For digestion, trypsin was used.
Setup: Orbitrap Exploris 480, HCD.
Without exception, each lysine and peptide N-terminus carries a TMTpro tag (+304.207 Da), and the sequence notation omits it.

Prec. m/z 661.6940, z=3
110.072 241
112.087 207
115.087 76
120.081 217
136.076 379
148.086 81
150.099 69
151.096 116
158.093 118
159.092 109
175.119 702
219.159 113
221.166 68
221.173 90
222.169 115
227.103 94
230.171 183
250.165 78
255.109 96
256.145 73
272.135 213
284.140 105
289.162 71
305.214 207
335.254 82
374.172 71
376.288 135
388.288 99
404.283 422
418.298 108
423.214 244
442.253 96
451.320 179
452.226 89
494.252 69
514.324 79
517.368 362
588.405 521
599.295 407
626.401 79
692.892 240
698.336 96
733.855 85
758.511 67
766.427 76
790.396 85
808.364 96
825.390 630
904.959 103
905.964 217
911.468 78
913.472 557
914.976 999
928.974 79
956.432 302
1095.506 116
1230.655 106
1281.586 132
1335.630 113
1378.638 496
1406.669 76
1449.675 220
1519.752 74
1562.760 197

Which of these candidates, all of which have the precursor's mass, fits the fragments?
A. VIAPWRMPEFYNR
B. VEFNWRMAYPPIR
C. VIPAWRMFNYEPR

A.

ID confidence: 0.99
Fragment annotation: 175.12 = y1+, 289.16 = y2+, 452.23 = y3+, 599.30 = y4+, 825.39 = y6+, 956.43 = y7+, 698.34 = y10++, 733.86 = y11++, 790.40 = y12++, 404.28 = b1+, 517.37 = b2+, 588.41 = b3+, 514.32 = b6++, 692.89 = b9++, 766.43 = b10++, 158.09 = y1-NH3+, 272.14 = y2-NH3+, 808.36 = y6-NH3+, 1095.51 = y8-NH3+, 1281.59 = y9-NH3+, 1378.64 = y10-NH3+, 1449.68 = y11-NH3+, 1562.76 = y12-NH3+, 376.29 = a1+, 227.10 = internal PE, 256.15 = internal PW-CO, 284.14 = internal PW, 374.17 = internal PEF, 112.09 = immonium R-NH3, 120.08 = immonium F, 136.08 = immonium Y, 159.09 = immonium W, 305.21 = whole tag